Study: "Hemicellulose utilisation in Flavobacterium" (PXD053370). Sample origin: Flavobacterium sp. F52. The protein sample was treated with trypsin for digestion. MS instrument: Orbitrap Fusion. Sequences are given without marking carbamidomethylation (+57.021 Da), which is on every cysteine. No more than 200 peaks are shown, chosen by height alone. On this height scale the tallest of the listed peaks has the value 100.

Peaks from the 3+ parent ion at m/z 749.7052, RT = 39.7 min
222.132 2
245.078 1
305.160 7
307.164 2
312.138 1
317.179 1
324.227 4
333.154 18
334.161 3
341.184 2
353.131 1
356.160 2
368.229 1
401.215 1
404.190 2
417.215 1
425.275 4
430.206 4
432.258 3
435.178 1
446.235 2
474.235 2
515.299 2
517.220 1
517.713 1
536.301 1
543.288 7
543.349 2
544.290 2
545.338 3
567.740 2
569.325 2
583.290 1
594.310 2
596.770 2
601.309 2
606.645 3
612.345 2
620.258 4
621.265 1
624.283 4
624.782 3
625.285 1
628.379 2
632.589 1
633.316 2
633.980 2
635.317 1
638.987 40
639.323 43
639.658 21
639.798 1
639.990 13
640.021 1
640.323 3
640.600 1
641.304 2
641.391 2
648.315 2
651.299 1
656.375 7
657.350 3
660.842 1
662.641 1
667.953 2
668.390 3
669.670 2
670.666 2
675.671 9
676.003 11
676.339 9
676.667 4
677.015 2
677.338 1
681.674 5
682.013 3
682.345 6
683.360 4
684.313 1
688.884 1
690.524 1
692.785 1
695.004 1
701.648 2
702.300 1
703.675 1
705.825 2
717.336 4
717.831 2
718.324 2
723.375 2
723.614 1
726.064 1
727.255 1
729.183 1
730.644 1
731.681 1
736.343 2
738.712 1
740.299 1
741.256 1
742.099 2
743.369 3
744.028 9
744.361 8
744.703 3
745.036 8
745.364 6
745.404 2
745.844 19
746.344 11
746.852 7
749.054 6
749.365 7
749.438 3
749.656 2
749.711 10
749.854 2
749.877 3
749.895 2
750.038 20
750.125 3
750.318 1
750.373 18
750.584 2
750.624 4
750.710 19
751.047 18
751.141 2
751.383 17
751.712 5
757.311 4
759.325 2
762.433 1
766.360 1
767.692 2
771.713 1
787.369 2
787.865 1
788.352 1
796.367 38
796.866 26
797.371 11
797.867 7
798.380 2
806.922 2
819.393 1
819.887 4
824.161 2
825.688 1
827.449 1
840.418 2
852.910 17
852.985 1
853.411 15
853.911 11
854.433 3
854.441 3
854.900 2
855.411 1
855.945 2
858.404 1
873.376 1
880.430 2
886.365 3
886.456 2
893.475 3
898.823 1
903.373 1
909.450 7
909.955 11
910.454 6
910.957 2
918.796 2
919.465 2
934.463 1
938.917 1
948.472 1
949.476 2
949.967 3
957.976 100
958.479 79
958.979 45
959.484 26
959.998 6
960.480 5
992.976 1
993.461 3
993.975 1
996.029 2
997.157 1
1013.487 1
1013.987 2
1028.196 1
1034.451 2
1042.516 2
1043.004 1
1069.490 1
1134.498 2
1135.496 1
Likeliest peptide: FGQPLITGSVLTFEHSENDR
Confidence: near certain, 99%
Modified residues: none; Elemental formula: C99H151N27O33; Mass error: -1.3 ppm; Share of listed intensity explained: 63%; Backbone bonds with an ion: 14 of 19; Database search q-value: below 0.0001; Neutral mass: 2246.094 Da; Residues whose order the peaks leave open: F1-G2, S9-V10, S16-E17, N18-R20
Annotation: 404.190 y3 | 620.258 y5 | 757.311 y6 | 886.365 y7 | 517.220 y8^2+ | 567.740 y9^2+ | 624.283 y10^2+ | 717.336 y12^2+ | 745.844 y13^2+ | 796.367 y14^2+ | 852.910 y15^2+ | 909.450 y16^2+ | 957.976 y17^2+ | 638.987 y17^3+ | 681.674 y18^3+ | 333.154 b3 | 430.206 b4 | 543.288 b5 | 656.375 b6 | 740.299 y6-NH3 | 787.369 y14-H2O^2+ | 949.476 y17-NH3^2+ | 1013.487 y18-NH3^2+ | 305.160 a3 | 628.379 a6 | 744.028 p-NH3^3+ | 324.227 int PLI | 425.275 int PLIT | 569.325 int PLITGS | 544.290 b5 isotope | 621.265 y5 isotope | 624.782 y10^2+ isotope | 625.285 y10^2+ 2nd isotope | 639.323 y17^3+ isotope | 639.658 y17^3+ 2nd isotope | 639.990 y17^3+ 3rd isotope | 682.013 y18^3+ isotope | 682.345 y18^3+ 2nd isotope | 744.361 p-NH3^3+ isotope | 746.344 y13^2+ isotope | 746.852 y13^2+ 2nd isotope | 787.865 y14-H2O^2+ isotope | 796.866 y14^2+ isotope | 797.371 y14^2+ 2nd isotope | 797.867 y14^2+ 3rd isotope | 853.411 y15^2+ isotope | 853.911 y15^2+ 2nd isotope | 909.955 y16^2+ isotope | 910.454 y16^2+ 2nd isotope | 910.957 y16^2+ 3rd isotope | 958.479 y17^2+ isotope | 958.979 y17^2+ 2nd isotope | 959.484 y17^2+ 3rd isotope | 1013.987 y18-NH3^2+ isotope